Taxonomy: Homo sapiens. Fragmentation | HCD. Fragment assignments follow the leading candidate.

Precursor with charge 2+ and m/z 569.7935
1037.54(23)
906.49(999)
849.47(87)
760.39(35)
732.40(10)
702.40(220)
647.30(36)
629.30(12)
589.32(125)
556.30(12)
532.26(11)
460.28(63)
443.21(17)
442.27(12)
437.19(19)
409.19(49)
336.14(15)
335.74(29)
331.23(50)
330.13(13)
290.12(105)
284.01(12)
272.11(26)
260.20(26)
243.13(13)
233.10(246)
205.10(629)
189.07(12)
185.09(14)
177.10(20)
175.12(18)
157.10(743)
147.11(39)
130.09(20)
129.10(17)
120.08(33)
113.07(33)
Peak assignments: 147.11: y1 +K | 260.20: y2 +L | 331.23: y3 +A | 460.28: y4 +E | 589.32: y5 +E | 702.40: y6 +L | 849.47: y7 +F | 906.49: y8 +G | 1037.54: y9 +M | 233.10: b2 +TM | 290.12: b3 +G | 437.19: b4 +F | 129.10: y1-H2O | 130.09: y1-NH3 | 442.27: y4-H2O | 272.11: b3-H2O | 532.26: b5-H2O | 205.10: a2 | 409.19: a4 | 189.07: int(MG) | 243.13: int(LE) | 330.13: int(EEA) | 336.14: int(MGF) | 443.21: int(LEEA) | 120.08: imm F
Best match: TMGFLEEALK - 0.99
PTMs: none
Theoretical neutral mass: 1137.5740 Da
Precursor mass error: -1.4 ppm
Cleavages seen: 9 of 9
Order taken from the database: none